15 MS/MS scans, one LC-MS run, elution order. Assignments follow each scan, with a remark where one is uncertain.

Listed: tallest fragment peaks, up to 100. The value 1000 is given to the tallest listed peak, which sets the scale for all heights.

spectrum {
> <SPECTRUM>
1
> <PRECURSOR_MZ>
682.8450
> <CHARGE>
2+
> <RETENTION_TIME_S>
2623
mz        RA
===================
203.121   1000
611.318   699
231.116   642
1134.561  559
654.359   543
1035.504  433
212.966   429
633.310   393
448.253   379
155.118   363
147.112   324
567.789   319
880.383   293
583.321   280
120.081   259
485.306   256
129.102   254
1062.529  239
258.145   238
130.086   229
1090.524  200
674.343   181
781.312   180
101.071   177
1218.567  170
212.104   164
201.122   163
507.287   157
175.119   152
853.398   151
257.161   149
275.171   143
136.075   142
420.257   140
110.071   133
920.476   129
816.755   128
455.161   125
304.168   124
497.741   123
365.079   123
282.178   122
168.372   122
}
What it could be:
  VMVDANEVPIQK, carrying a sodium ion in place of a proton (+21.982 Da) at an undetermined site	fairly confident, 90%
Annotation:
imm Q 101.071
y1-H2O+ 129.102
y1-NH3+ 130.086
y1+ 147.112
a2+ 203.121
b2+ 231.116
y2-H2O+ 257.161
y2-NH3+ 258.145
y2+ 275.171
y4+ 485.306
y10++ 567.789
y11++ 633.310
b7+ 781.312
b8+ 880.383
y8+ 920.476
y9+ 1035.504
a10+ 1062.529
b10+ 1090.524
y10+ 1134.561
b11+ 1218.567

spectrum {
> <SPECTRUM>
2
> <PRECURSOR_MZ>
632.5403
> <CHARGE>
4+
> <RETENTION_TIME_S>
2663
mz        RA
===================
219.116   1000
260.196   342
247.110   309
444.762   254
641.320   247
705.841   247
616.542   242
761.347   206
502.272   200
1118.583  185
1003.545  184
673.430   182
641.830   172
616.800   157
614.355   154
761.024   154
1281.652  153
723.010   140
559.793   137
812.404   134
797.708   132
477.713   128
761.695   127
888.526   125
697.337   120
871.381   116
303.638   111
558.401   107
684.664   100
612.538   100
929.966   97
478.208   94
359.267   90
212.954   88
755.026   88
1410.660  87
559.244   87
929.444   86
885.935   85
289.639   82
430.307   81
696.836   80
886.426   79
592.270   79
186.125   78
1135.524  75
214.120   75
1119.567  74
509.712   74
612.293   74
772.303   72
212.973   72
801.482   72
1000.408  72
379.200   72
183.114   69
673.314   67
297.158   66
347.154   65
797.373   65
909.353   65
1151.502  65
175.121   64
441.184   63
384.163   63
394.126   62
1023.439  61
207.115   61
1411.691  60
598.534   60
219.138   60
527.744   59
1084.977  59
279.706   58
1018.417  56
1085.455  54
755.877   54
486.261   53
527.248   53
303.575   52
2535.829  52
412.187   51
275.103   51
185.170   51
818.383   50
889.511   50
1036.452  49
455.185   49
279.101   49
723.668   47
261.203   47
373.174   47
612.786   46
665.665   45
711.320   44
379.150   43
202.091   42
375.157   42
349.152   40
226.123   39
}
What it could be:
  M[+15.9949]VNN[+0.9840]GHSFNVEYDDSQDKAVLK	fairly confident, 85%
  M[+15.9949]VN[+0.9840]NGHSFNVEYDDSQDKAVLK	doubtful, 15%
Modified residues: oxidation on M1 and deamidation on N4
Monoisotopic mass: 2526.1333 Da
Precursor mass error: -0.5 ppm
Share of listed intensity explained: 58%
Protein match: Carbonic anhydrase 2 (CA2, P00921)
Position in protein: 59-80
Annotation for the leading candidate:
b2-CH4SO+ 183.114
internal VN-CO 186.125
internal VN 214.120
a2+ 219.116
b2+ 247.110
y2+ 260.196
internal YD 279.101
y5++ 279.706
b3-CH4SO+ 297.158
internal SFN 349.152
y3+ 359.267
b7++ 379.150
internal YDD 394.126
b4-CH4SO+ 412.187
y4+ 430.307
y8++ 444.762
y9++ 502.272
b9++ 509.712
y5+ 558.401
b10++ 559.244
y10++ 559.793
p-CH4SO++++ 616.542
y11++ 641.320
y17+++ 665.665
y6+ 673.430
y18+++ 684.664
y12-H2O++ 696.836
y12-NH3++ 697.337
y12++ 705.841
y19+++ 723.010
y20+++ 761.024
y7+ 801.482
y14++ 812.404
y15++ 885.935
y8+ 888.526
y16++ 929.444
b9-H2O+ 1000.408
y9+ 1003.545
b9+ 1018.417
y10+ 1118.583
y11+ 1281.652
y12+ 1410.660

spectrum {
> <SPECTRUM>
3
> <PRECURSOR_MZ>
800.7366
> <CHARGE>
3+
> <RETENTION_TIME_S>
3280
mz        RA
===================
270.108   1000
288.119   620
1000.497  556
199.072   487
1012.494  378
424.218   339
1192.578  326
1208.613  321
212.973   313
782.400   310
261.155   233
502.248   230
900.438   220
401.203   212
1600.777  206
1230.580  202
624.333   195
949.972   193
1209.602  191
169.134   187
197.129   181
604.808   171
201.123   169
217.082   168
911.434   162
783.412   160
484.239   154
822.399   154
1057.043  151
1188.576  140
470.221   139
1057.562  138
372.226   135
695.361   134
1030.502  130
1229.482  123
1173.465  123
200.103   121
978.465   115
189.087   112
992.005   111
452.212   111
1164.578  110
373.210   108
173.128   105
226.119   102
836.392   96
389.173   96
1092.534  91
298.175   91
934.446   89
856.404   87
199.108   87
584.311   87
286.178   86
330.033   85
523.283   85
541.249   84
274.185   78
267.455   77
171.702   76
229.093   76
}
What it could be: unidentified

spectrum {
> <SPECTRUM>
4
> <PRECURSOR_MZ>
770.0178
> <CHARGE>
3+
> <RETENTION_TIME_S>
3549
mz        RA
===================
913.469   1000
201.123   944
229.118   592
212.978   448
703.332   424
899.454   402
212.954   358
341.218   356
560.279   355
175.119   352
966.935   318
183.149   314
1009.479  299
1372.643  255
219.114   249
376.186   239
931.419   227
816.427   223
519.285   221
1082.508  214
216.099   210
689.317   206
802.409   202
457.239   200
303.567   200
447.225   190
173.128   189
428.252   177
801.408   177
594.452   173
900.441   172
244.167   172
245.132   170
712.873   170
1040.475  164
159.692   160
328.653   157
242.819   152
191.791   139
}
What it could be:
  DIFAMDDKSENEPIE[+14.0157]NEAAR	doubtful, 30%
Annotation:
y1+ 175.119
a2+ 201.123
internal FA 219.114
b2+ 229.118
b3+ 376.186
b4+ 447.225
y8++ 457.239
y5+ 560.279
y6+ 703.332
y7+ 816.427
y8+ 913.469
y16++ 931.419
y17++ 966.935
y18++ 1040.475
y12+ 1372.643

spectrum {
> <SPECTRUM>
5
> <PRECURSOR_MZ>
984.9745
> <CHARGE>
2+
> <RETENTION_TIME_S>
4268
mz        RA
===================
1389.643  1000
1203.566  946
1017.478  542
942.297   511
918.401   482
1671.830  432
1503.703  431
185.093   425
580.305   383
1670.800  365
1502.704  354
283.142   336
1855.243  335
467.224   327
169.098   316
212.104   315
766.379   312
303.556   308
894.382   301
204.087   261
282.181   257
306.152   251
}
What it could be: unknown

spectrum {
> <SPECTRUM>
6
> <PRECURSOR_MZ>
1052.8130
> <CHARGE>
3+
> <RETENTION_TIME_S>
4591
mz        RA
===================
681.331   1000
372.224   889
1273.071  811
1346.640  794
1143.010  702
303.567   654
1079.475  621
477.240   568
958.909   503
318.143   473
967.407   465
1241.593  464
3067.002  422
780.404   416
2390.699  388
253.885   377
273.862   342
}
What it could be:
  FSTEFELQQLEEFKENN[+0.9840]M[+15.9949]DVGFGSGTR	doubtful, 25%
  FSTEFELQQLEEFKEN[+0.9840]NM[+15.9949]DVGFGSGTR	doubtful, 25%
Annotation for the leading candidate:
b3-H2O+ 318.143
y5+ 477.240
y7+ 681.331
y8+ 780.404
y17-NH3++ 958.909
y17++ 967.407
y19-NH3++ 1079.475
y20-H2O++ 1143.010
y22++ 1273.071
y23++ 1346.640

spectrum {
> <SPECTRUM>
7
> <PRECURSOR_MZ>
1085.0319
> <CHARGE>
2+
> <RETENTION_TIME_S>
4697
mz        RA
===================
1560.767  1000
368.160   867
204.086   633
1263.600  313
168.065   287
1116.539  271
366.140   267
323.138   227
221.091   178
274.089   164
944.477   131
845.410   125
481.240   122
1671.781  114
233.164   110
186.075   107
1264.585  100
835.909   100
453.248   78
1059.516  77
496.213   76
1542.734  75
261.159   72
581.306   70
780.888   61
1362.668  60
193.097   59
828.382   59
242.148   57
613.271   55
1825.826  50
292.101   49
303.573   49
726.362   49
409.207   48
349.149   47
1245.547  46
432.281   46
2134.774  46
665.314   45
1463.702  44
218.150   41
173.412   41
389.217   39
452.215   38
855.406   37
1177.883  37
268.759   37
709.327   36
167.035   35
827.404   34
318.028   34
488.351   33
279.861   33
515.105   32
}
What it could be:
  GYFIQPTVFGDVQD[-18.0106]GMTIAK	leaning, 80%
Annotation:
a2+ 193.097
y2+ 218.150
b2+ 221.091
internal FI-CO 233.164
internal IQ 242.148
internal FI 261.159
b3+ 368.160
internal FIQ 389.217
y4+ 432.281
a4+ 453.248
b4+ 481.240
y15++ 780.888
y8-H2O+ 827.404
y8-NH3+ 828.382
y16-H2O++ 835.909
y8+ 845.410
y9+ 944.477
y10+ 1059.516
y11+ 1116.539
y12+ 1263.600
y13+ 1362.668
y14+ 1463.702
y15+ 1560.767
y16-NH3+ 1671.781

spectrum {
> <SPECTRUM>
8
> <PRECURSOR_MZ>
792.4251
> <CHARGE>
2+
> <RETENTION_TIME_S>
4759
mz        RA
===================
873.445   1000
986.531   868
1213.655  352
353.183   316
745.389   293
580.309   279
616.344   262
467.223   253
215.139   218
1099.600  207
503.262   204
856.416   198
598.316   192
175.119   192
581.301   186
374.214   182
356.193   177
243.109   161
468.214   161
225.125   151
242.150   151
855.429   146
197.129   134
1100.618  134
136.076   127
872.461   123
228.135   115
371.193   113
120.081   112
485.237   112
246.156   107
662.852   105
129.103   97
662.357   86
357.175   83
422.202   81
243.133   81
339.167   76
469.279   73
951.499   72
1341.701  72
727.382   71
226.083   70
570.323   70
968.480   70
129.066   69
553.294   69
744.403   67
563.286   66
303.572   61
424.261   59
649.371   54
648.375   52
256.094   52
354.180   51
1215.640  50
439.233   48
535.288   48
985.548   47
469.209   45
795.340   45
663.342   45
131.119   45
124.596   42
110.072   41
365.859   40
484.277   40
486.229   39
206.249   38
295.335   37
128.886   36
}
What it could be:
  ELQNLIQELQ[+0.9840]QAR	fairly confident, 90%
  ELQNLIQELQQ[+0.9840]AR	doubtful, 5%
Modified residues: deamidation on Q10
Monoisotopic mass: 1582.8315 Da
Precursor mass error: +2.6 ppm
Share of listed intensity explained: 75%
Protein match: Calbindin (CALB1, P04467)
Position in protein: 35-47
Annotation for the leading candidate:
y1+ 175.119
a2+ 215.139
b2-H2O+ 225.125
internal NL 228.135
internal LQ 242.150
internal QN 243.109
b2+ 243.133
y2+ 246.156
b3-H2O+ 353.183
internal LQN 356.193
b3+ 371.193
y3+ 374.214
b4-H2O+ 467.223
b4-NH3+ 468.214
internal LQNL 469.279
internal LIQE 484.277
b4+ 485.237
y4-NH3+ 486.229
y4+ 503.262
a5+ 570.323
b5-H2O+ 580.309
b5-NH3+ 581.301
b5+ 598.316
y5+ 616.344
y11-H2O++ 662.357
y11-NH3++ 662.852
y6-H2O+ 727.382
y6+ 745.389
y7-H2O+ 855.429
y7-NH3+ 856.416
y7+ 873.445
y8+ 986.531
y9+ 1099.600
y10+ 1213.655
y11+ 1341.701

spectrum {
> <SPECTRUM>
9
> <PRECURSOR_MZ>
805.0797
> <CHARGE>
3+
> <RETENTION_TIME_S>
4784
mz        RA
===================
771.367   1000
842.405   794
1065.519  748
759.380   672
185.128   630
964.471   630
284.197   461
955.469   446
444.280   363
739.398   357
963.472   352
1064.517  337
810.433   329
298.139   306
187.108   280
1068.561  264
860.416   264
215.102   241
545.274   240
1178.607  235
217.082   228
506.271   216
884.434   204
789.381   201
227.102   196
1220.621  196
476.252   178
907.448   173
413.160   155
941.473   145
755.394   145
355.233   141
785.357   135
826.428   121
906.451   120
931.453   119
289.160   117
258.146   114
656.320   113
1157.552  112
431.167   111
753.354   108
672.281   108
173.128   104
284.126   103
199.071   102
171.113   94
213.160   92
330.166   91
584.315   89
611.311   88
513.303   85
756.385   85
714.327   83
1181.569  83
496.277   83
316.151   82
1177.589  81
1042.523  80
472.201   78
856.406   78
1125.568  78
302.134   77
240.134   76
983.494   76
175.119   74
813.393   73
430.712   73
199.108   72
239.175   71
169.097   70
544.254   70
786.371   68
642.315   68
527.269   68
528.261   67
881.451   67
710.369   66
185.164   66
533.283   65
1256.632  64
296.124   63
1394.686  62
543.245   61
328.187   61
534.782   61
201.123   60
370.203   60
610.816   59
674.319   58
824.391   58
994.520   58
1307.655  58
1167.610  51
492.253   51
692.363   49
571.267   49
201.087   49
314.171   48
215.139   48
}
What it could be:
  AIVAGDEVAEIVDTVAP[+15.9949]EC[+71.0371]PSLK	leaning, 70%
Annotation:
b2+ 185.128
b3+ 284.197
internal VDT-H2O 298.139
internal AEI 314.171
internal VDT 316.151
internal IVD 328.187
b4+ 355.233
y7++ 430.712
y4+ 444.280
b7+ 656.320
b8+ 755.394
b9+ 826.428
y7-H2O+ 842.405
y7+ 860.416
y8+ 931.453
b10+ 955.469
y20++ 1065.519
b11+ 1068.561
b12+ 1167.610

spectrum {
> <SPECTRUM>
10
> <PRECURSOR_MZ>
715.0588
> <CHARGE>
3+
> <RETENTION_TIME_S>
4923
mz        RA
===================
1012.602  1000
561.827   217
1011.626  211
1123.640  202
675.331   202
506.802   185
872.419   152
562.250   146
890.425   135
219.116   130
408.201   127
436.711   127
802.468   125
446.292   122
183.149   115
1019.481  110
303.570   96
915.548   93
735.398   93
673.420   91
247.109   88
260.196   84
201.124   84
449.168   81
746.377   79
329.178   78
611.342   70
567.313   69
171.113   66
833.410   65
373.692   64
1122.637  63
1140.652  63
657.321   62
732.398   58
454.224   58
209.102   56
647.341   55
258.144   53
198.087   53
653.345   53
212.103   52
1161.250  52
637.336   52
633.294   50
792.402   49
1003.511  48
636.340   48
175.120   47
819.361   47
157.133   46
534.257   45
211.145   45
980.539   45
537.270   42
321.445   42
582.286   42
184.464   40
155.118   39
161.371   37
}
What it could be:
  M[+15.9949]VSDLIASGIQPLQ[+0.9840]NLSVLK	fairly confident, 95%
  M[+15.9949]VSDLIASGIQPLQN[+0.9840]LSVLK	doubtful, 5%
Modified residues: oxidation on M1 and deamidation on Q14
Monoisotopic mass: 2142.1606 Da
Precursor mass error: -2.8 ppm
Share of listed intensity explained: 69%
Protein match: Maleylacetoacetate isomerase (GSTZ1, A0AAA9TXU3)
Position in protein: 220-239
Annotation for the leading candidate:
internal GI 171.113
internal PL-CO 183.149
internal LS 201.124
internal PL 211.145
a2+ 219.116
b2+ 247.109
internal SGI 258.144
y2+ 260.196
internal IASG 329.178
y4+ 446.292
b4+ 449.168
internal PLQ[+0.9840]N 454.224
y9++ 506.802
a5+ 534.257
y10-H2O++ 561.827
b5+ 562.250
internal PLQ[+0.9840]NL 567.313
a6+ 647.341
b6-H2O+ 657.321
y6+ 673.420
b6+ 675.331
b7+ 746.377
y7+ 802.468
b8+ 833.410
b9-H2O+ 872.419
b9+ 890.425
y8+ 915.548
b10+ 1003.511
y9+ 1012.602
y10-H2O+ 1122.637
y10-NH3+ 1123.640
y10+ 1140.652

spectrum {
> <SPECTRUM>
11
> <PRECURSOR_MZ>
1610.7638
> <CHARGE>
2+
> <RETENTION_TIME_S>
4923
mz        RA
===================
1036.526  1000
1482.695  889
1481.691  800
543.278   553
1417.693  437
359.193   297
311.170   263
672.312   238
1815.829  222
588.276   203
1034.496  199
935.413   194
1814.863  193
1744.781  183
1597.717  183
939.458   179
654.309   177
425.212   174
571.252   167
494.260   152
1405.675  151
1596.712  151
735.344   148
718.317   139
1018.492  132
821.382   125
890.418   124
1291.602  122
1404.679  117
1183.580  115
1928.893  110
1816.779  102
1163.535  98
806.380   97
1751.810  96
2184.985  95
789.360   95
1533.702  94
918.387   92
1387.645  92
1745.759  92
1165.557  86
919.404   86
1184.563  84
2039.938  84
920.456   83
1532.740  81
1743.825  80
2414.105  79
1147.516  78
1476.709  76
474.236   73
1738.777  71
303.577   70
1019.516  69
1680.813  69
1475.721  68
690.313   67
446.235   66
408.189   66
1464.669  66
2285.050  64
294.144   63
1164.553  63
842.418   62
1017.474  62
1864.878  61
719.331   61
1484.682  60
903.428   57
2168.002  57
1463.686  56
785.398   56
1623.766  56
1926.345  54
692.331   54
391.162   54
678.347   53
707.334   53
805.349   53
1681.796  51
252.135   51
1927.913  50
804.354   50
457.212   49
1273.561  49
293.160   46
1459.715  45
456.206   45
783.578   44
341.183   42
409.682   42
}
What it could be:
  NPVNYFAEVEQLAFDPSNM[+15.9949]PPGIEPSPDK as its M+2 isotope	tentative, 55%
  NPVNYFAEVEQLAFDPSN[+0.9840]M[+15.9949]PPGIEPSPDK as its M+1 isotope	tentative, 40%
Protein match: Catalase (CAT, P00432)
Position in protein: 321-349
Annotation for the leading candidate:
internal PPG 252.135
b3-H2O+ 293.160
b3-NH3+ 294.144
b3+ 311.170
y3-H2O+ 341.183
y3+ 359.193
b4-NH3+ 408.189
b4+ 425.212
internal PVNY 474.236
internal PPGIE 494.260
y5+ 543.278
b5-NH3+ 571.252
b5+ 588.276
y6-H2O+ 654.309
y6+ 672.312
b6-NH3+ 718.317
b6+ 735.344
y7+ 785.398
b7-NH3+ 789.360
b7+ 806.380
y8+ 842.418
b8-NH3+ 918.387
b8+ 935.413
b9-NH3+ 1017.474
y10-NH3+ 1019.516
b9+ 1034.496
y10+ 1036.526
b10+ 1163.535
y11-H2O+ 1165.557
y11+ 1183.580
b11-H2O+ 1273.561
b11+ 1291.602
b12-NH3+ 1387.645
b12+ 1404.679
b12+ 13C 1405.675
y14-CH4SO+ 1417.693
y14-H2O+ 1463.686
y14-NH3+ 1464.669
b13+ 1475.721
y14+ 1481.691
y14+ 13C 1482.695
y15+ 1596.712
y15+ 13C 1597.717
y18+ 1927.913
y20-NH3+ 2168.002
y20+ 2184.985

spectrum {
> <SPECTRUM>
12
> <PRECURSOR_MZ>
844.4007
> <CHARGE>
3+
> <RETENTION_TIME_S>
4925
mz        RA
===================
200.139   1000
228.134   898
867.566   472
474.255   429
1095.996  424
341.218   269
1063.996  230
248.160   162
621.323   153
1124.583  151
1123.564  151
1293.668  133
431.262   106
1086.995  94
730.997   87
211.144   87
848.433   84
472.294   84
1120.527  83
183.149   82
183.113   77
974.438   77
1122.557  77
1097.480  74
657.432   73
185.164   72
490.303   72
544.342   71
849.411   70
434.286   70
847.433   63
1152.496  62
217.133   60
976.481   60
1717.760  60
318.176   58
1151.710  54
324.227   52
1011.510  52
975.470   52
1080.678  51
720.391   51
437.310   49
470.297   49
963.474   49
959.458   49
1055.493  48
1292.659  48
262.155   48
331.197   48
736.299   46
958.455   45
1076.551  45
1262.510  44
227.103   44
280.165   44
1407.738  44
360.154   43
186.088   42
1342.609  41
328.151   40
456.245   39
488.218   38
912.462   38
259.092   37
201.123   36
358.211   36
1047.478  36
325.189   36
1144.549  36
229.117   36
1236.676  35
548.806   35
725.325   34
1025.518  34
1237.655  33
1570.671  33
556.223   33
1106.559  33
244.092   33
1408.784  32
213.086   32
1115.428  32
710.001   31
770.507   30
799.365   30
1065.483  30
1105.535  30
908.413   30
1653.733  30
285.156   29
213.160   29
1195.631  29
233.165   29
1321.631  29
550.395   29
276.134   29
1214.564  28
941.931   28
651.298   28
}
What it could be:
  NIIPFDQM[+15.9949]TIEDLNEVFPETK with a sodium ion in place of a proton (+21.982 Da); the site is not settled	fairly confident, 90%
Protein match: ATP synthase peripheral stalk subunit d, mitochondrial (ATP5PD, P13620)
Position in protein: 124-144
Annotation:
internal IP-CO 183.149
a2+ 200.139
internal IP 211.144
internal PE 227.103
b2+ 228.134
y4-NH3++ 229.117
internal DQ 244.092
y2+ 248.160
internal IIP 324.227
internal PET 328.151
b3+ 341.218
internal IPF 358.211
internal PFD 360.154
y4-H2O+ 456.245
y4+ 474.255
y5+ 621.323
y6+ 720.391
y18+++ 730.997
internal PFDQM[+15.9949]T 736.299
y8+ 963.474
y17++ 1047.478
y18-CH4SO++ 1063.996
y9+ 1076.551
y18-H2O++ 1086.995
y18++ 1095.996
y11+ 1342.609

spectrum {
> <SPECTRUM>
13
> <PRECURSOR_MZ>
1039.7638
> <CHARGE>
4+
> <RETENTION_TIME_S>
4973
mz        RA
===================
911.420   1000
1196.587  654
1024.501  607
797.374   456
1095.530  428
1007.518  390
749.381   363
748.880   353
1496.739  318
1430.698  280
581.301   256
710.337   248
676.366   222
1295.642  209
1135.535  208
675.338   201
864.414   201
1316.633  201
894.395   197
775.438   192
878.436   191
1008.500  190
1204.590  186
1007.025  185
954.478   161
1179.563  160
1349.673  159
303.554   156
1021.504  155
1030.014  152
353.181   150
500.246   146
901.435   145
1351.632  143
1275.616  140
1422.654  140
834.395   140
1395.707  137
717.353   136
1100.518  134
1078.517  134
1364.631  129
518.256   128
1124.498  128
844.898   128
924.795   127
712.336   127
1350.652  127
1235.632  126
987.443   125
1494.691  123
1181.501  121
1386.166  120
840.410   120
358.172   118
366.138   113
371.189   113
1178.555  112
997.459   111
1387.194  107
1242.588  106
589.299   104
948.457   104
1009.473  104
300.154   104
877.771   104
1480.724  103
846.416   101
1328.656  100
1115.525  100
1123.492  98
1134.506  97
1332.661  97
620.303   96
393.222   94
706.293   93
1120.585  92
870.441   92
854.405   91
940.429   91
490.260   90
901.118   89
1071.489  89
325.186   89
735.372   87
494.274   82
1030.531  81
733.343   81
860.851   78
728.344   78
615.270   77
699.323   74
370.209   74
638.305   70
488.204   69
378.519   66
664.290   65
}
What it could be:
  AALPSHVVTMLDNFPTNLHPM[+15.9949]SQ[+0.9840]LSAAVTALNSESTFAR	tentative, 50%
  AALPSHVVTMLDNFPTN[+0.9840]LHPM[+15.9949]SQLSAAVTALNSESTFAR	doubtful, 25%
  AALPSHVVTMLDNFPTNLHPM[+15.9949]SQLSAAVTALNSESTFAR as its M+1 isotope	doubtful, 15%
Protein match: Citrate synthase, mitochondrial (CS, Q29RK1)
Position in protein: 145-183
Annotation for the leading candidate:
y3+ 393.222
y4+ 494.274
y5+ 581.301
b13++ 675.338
b7+ 676.366
y6+ 710.337
b14++ 748.880
b14++ 13C 749.381
b8+ 775.438
y7+ 797.374
b23+++ 840.410
y8-NH3+ 894.395
y8+ 911.420
b27+++ 954.478
b10+ 1007.518
b19-NH3++ 1021.504
y9+ 1024.501
b19++ 1030.014
y10-NH3+ 1078.517
y10+ 1095.530
b32+++ 1120.585
y11-H2O+ 1178.555
y11-NH3+ 1179.563
y11+ 1196.587
b12+ 1235.632
y12+ 1295.642
b24++ 1316.633
b13-NH3+ 1332.661
b13+ 1349.673
b25-NH3++ 1351.632
b26-NH3++ 1387.194
b26++ 1395.707
b27-NH3++ 1422.654
b28++ 1480.724
b14+ 1496.739

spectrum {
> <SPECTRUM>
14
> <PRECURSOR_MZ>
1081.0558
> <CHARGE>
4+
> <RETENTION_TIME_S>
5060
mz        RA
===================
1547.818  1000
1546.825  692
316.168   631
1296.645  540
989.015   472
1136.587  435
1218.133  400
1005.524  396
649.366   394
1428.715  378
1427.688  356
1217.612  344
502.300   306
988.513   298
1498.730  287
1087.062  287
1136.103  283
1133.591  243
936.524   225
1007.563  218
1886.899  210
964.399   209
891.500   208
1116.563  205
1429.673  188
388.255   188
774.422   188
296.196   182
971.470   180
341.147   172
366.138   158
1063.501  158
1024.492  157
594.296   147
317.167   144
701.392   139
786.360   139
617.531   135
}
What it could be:
  EGDPENTLLALQRPEAQLPVVYPFAAAMYQNELFNLQK as its M+3 isotope	tentative, 55%
  EGDPEN[+0.9840]TLLALQRPEAQLPVVYPFAAAMYQNELFNLQK as its M+2 isotope	doubtful, 25%
  EGDPENTLLALQ[+0.9840]RPEAQLPVVYPFAAAMYQNELFNLQK as its M+2 isotope	doubtful, 5%
  EGDPENTLLALQRPEAQ[+0.9840]LPVVYPFAAAMYQNELFNLQK as its M+2 isotope	doubtful, 5%
Protein match: IQ motif containing GTPase activating protein 2 (IQGAP2, A0AAA9TLU6)
Position in protein: 320-357
Annotation for the leading candidate:
internal PVV 296.196
internal PEN 341.147
y3+ 388.255
y4+ 502.300
y5+ 649.366
y7+ 891.500
b18++ 988.513
b18++ 13C 989.015
y8+ 1005.524
y17++ 1024.492
y9-NH3+ 1116.563
y9+ 1133.591
b21++ 1136.103
b22++ 1217.612
y10+ 1296.645
y11+ 1427.688
y12+ 1498.730

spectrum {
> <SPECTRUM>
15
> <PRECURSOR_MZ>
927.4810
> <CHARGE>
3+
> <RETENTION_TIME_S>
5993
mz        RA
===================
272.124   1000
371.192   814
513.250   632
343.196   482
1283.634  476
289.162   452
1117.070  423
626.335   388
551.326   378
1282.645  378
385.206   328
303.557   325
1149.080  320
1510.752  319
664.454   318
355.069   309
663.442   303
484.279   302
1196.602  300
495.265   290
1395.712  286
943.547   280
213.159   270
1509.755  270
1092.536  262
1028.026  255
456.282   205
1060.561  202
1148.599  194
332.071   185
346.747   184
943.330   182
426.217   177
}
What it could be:
  GVDVIIEM[+15.9949]LANVNLSN[+0.9840]DLNLLSHGGR	tentative, 45%
  GVDVIIEM[+15.9949]LANVNLSNDLN[+0.9840]LLSHGGR	doubtful, 30%
  GVDVIIEM[+15.9949]LANVN[+0.9840]LSNDLNLLSHGGR	doubtful, 5%
Protein match: Zeta-crystallin (CRYZ, O97764)
Position in protein: 217-242
Annotation for the leading candidate:
internal VI 213.159
b3+ 272.124
y3+ 289.162
a4+ 343.196
b4+ 371.192
y4+ 426.217
a5+ 456.282
b5+ 484.279
y5+ 513.250
y6+ 626.335
y19++ 1028.026
y20++ 1092.536
y21++ 1149.080
y11+ 1196.602
y12+ 1283.634
y14+ 1510.752

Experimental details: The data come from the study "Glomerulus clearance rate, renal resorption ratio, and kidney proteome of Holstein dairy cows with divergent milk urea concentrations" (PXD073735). The specimen is from Bos taurus. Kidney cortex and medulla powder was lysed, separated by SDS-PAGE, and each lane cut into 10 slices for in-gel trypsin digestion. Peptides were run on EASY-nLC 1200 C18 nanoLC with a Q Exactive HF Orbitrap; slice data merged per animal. Protein cleavage by trypsin. Analysis was carried out on Q Exactive HF.